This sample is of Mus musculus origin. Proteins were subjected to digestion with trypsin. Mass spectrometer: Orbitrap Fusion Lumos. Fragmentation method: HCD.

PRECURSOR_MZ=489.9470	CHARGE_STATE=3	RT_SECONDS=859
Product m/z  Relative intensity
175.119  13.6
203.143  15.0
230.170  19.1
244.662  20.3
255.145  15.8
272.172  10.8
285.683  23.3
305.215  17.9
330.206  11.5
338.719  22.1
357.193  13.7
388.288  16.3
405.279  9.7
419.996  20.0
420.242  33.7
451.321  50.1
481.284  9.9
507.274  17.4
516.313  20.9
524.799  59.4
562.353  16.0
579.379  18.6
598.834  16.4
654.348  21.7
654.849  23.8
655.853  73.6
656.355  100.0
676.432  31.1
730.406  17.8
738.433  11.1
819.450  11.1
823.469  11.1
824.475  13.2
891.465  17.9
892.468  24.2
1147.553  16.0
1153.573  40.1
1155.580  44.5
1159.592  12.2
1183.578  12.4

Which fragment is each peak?
y1 +R: 175.119
y2 +P: 272.172
y5++ +PC[+57.0215]K[+304.2071]: 481.284
y6++ +S: 524.799
b1 +[+304.2071]-D: 420.242
b2 +S: 507.274
b5++ +PC[+57.0215]K[+304.2071]: 598.834
y2-NH3: 255.145
whole tag: 305.215

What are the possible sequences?
[+304.2071]-DSPC[+57.0215]K[+304.2071]PR (90%)

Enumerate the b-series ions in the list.
b1, b2 and b5.